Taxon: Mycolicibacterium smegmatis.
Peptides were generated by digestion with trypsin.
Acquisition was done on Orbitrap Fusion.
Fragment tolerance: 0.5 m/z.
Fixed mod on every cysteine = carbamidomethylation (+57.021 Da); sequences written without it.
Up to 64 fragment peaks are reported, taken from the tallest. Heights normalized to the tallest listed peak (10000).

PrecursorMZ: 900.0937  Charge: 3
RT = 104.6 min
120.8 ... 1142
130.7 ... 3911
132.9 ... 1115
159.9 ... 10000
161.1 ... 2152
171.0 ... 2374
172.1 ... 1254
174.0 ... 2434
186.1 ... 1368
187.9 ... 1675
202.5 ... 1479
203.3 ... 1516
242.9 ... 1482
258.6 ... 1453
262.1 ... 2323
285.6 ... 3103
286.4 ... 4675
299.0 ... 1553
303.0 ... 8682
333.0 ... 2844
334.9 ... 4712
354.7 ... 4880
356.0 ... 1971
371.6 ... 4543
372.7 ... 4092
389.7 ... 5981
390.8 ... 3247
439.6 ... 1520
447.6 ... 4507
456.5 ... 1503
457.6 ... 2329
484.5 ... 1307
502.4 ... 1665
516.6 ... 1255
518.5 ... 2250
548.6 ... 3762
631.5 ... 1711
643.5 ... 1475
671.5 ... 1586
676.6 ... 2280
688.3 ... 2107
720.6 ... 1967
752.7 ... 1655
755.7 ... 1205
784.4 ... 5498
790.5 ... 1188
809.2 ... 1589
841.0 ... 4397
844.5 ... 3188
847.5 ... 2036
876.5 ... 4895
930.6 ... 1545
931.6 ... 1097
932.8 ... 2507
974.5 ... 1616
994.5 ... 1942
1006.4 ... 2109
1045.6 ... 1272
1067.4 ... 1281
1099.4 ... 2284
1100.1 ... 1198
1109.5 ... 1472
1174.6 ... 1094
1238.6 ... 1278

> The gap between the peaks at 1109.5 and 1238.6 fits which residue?
The spacing of 129.1 matches glutamate (E), whose residue mass is 129.0.

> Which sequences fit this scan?
1) WDSLGEFLALGASLEDM(ox)GNKTGNEK: 0.99

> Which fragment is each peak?
  447.6 y4
  548.6 y5
  932.8 y18^2+
  1099.4 y21^2+
  676.6 y6 or y12^2+
  1006.4 y19^2+
  688.3 b6
  847.5 y8
  994.5 y9
  502.4 b4
  671.5 y19^3+ or b6-NH3
  930.6 b8-H2O
  1109.5 y10
  484.5 b4-H2O
  1067.4 b20-H2O^2+
  1238.6 y11
  755.7 y14^2+
  790.5 y7
  931.6 b8-H2O isotope

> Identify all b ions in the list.
b4 and b6.